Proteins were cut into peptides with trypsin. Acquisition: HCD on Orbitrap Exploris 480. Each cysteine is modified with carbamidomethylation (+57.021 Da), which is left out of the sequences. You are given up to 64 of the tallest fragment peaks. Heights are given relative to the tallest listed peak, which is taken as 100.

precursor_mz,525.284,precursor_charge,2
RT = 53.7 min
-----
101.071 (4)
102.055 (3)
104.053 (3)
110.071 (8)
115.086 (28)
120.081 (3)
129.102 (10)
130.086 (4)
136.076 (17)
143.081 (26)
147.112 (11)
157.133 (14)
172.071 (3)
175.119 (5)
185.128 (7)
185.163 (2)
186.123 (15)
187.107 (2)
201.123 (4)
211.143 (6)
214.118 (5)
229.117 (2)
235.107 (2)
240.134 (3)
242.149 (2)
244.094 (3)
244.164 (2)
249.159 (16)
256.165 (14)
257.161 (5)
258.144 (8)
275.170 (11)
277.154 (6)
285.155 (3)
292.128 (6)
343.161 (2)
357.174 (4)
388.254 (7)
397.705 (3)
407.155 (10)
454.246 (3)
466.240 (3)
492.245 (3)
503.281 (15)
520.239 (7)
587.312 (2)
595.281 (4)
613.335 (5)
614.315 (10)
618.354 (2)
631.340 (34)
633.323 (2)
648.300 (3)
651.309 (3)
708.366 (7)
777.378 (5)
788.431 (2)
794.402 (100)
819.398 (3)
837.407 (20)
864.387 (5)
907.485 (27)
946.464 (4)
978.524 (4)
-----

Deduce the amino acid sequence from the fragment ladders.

A neutral mass of 1048.553 Da follows from the precursor at m/z 525.284 with charge 2+.

y series read C-terminus first; origin at water plus a proton (19.018):
y1 147.112: +128.094 = K
y2 275.170: +128.058 = Q
y3 388.254: +113.084 = L/I
y4 503.281: +115.027 = D
y5 631.340: +128.059 = Q
y6 794.402: +163.062 = Y
y7 907.485: +113.083 = L/I
y8 978.524: +71.039 = A
Intact peptide (MH+) less the final y ion: 71.04 = A

The b ions, taken from the N-terminus, build up from a proton (1.007):
b2 143.081: +142.074 = a gap consistent with A + A
b3 256.165: +113.084 = L/I

Peptide match AAIYQDIQK; calc. mass 1048.555 Da. The ladders do not distinguish L from I.

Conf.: very strong
Fragment ions: 101.071 Q immonium, 115.086 a2, 129.102 y1-18, 130.086 y1-17, 136.076 Y immonium, 143.081 b2, 147.112 y1, 157.133 internal AI-28, 185.128 internal AI, 201.123 internal DI-28, 229.117 internal DI, 242.149 internal IQ, 244.094 internal QD, 249.159 internal IY-28, 256.165 b3, 257.161 y2-18, 258.144 y2-17, 275.170 y2, 277.154 internal IY, 292.128 internal YQ, 357.174 internal QDI, 388.254 y3, 397.705 y6(2+), 407.155 internal YQD, 454.246 y7(2+), 503.281 y4, 520.239 internal IYQD, 614.315 y5-17, 631.340 y5, 777.378 y6-17, 794.402 y6, 907.485 y7, 978.524 y8
Another precursor seems to contribute: NVELEYQR [z=2] - 175.119 y1, 214.118 b2, 343.161 b3, 466.240 y3, 595.281 y4, 708.366 y5, 837.407 y6